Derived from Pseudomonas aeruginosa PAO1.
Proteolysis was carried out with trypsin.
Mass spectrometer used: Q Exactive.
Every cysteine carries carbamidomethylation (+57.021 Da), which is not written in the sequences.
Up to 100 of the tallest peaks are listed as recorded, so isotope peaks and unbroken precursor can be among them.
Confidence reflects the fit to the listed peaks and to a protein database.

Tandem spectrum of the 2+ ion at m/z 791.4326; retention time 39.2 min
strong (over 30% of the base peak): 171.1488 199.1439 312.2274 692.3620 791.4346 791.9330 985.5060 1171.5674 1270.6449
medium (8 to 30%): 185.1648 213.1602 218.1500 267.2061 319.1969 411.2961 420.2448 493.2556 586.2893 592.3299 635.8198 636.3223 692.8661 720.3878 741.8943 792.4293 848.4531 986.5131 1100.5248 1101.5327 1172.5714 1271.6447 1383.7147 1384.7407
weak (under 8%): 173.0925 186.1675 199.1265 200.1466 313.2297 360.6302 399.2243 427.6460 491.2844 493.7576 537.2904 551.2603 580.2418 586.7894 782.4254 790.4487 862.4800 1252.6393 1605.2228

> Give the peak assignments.
218.1500	y(2)
319.1969	y(3)
420.2448	y(4)
491.2844	y(5)
592.3299	y(6)
720.3878	y(7)
848.4531	y(8)
985.5060	y(9)
493.2556	y(9)^2
1100.5248	y(10)
1171.5674	y(11)
586.2893	y(11)^2
1270.6449	y(12)
635.8198	y(12)^2
1383.7147	y(13)
692.3620	y(13)^2
741.8943	y(14)^2
199.1439	b(2)
312.2274	b(3)
411.2961	b(4)
862.4800	b(8)
537.2904	b(10)-18^2
171.1488	a(2)
782.4254	precursor-18^2
791.4346	precursor^2
173.0925	internal-TA
185.1648	internal-VI-28
213.1602	internal-VI
399.2243	internal-IVAD
186.1675	internal-VI-28 isotope
200.1466	b(2) isotope
313.2297	b(3) isotope
493.7576	y(9)^2 isotope
586.7894	y(11)^2 isotope
636.3223	y(12)^2 isotope
692.8661	y(13)^2 isotope
791.9330	precursor^2 isotope
792.4293	precursor^2 2nd isotope
986.5131	y(9) isotope
1101.5327	y(10) isotope
1172.5714	y(11) isotope
1271.6447	y(12) isotope

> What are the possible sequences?
VVIVADHQQTATTAK
Estimated confidence: near certain